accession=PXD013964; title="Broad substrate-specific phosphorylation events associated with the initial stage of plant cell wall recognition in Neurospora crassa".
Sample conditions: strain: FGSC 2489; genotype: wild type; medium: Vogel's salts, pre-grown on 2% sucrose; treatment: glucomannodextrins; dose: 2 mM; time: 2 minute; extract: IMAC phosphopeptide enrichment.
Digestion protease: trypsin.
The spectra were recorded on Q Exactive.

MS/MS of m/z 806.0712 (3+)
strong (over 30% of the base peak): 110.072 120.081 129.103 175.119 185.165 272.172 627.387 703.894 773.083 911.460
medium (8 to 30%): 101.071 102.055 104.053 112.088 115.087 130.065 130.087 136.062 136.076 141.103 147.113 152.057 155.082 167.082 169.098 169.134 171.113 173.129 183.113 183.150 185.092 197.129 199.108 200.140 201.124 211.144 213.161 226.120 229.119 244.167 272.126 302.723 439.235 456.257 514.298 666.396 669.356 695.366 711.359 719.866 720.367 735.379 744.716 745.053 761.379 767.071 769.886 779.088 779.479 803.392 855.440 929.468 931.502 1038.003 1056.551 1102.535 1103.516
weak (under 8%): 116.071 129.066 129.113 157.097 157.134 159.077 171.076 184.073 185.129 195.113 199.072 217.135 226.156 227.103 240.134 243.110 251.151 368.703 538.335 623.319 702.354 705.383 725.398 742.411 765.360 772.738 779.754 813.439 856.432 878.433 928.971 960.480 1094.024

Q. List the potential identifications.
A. LVESMFPRPEGSIC[+57.0215]ADLPLER (very high, 99%)

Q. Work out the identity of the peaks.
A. {"175.119": "y1", "120.081": "Imm-F", "185.165": "a2", "627.387": "y5", "213.161": "b2", "1102.535": "y19^2+", "102.055": "Imm-E", "929.468": "y16^2+ iso1", "855.440": "y15^2+", "112.088": "Imm-R-NH3", "720.367": "y13-H2O^2+ iso1", "514.298": "y4", "104.053": "Imm-M", "1038.003": "y18^2+", "719.866": "y13-H2O^2+", "1094.024": "y19-NH3^2+", "928.971": "y16^2+", "960.480": "b8", "129.113": "Imm-R", "813.439": "y7", "742.411": "y6"}

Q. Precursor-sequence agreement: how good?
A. The calculated value is m/z 806.0715, and the resulting error is -0.4 ppm.

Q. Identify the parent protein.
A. Methyltransferase (NCU05301, Q7S8Z9), residues 467 to 487.

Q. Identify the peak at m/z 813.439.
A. m/z 813.439 is y7: the last 7 residues (ADLPLER), charge 1+.